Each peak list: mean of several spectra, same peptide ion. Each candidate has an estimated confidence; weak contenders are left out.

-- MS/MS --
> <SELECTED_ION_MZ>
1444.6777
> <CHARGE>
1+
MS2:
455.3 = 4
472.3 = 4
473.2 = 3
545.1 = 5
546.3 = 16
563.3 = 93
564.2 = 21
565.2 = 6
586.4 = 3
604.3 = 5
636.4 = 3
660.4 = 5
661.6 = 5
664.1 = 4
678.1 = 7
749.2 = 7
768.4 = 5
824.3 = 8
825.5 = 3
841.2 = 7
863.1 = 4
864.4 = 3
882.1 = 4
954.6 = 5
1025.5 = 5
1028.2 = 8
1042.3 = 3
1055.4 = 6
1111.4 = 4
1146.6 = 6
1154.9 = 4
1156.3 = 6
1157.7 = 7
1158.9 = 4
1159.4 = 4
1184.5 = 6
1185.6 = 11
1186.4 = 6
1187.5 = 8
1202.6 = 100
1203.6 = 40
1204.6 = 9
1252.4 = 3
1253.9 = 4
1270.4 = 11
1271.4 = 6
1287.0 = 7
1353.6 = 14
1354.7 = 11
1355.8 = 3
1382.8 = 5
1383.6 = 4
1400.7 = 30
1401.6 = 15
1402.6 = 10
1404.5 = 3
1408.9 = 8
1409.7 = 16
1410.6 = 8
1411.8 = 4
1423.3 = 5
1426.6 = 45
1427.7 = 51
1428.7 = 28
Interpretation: IEFTLYDC(cam)LDR
Posterior probability: 0.99
Mods: carbamidomethylation on C8
Formula: C64H97N15O21S
Calculated monoisotopic mass: 1443.6704 Da
Backbone bonds with an ion: 3 of 10
Protein: Threonine--tRNA ligase (thrS, P0A8M3)
Location: 466-476
Taxon: Escherichia coli
Order not fixed by the main ion series: I1-E2, F3-D7, C8-D10
Interpreted peaks: 1202.6 is y9, 563.3 is y4, 1427.7 is parent-NH3, 1426.6 is parent-H2O, 1203.6 is y9 isotope, 564.2 is y4 isotope, 546.3 is y4-NH3, 1270.4 is b10, 1185.6 is y9-NH3, 1271.4 is b10 isotope, 1186.4 is y9-NH3 isotope

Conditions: Sampled organism(s): Escherichia coli. Spectra were acquired by CID fragmentation. Expect fragment mass errors of up to 0.5 m/z.